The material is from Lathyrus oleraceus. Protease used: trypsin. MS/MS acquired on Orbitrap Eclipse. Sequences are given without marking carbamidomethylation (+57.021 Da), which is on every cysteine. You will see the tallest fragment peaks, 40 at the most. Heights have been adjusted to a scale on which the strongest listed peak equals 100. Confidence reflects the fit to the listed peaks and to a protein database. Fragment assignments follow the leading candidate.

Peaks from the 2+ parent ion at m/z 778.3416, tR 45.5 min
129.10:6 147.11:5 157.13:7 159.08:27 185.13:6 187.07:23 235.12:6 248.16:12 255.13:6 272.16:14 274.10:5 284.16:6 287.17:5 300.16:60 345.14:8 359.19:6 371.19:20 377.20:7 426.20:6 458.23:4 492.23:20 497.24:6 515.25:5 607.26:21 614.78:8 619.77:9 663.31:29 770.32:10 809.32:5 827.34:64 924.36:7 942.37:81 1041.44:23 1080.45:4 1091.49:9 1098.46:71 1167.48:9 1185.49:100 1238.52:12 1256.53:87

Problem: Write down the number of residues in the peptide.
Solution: It has 15 residues.

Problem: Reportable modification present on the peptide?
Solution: Negative.

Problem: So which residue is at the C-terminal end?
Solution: It is lysine (K).

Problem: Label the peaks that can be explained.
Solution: y1-H2O (129.10), y1 (147.11), int. AI-CO (157.13), a2 (159.08), int. AI (185.13), b2 (187.07), y2 (248.16), a3 (272.16), b3 (300.16), y3-H2O (359.19), b4 (371.19), y3 (377.20), b5 (458.23), y4 (492.23), b6-H2O (497.24), b6 (515.25), y5 (607.26), y12-H2O^2 (619.77), y6 (770.32), y7 (827.34), y8-H2O (924.36), y8 (942.37), y9 (1041.44), y10-H2O (1080.45), y10 (1098.46), y11-H2O (1167.48), y11 (1185.49), y12-H2O (1238.52), y12 (1256.53)

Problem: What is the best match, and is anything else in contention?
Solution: DAIASGVDGYDDETK 99%

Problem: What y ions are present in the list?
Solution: y1, y2, y3, y4, y5, y6, y7, y8, y9, y10, y11 and y12.

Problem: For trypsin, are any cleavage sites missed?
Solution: No.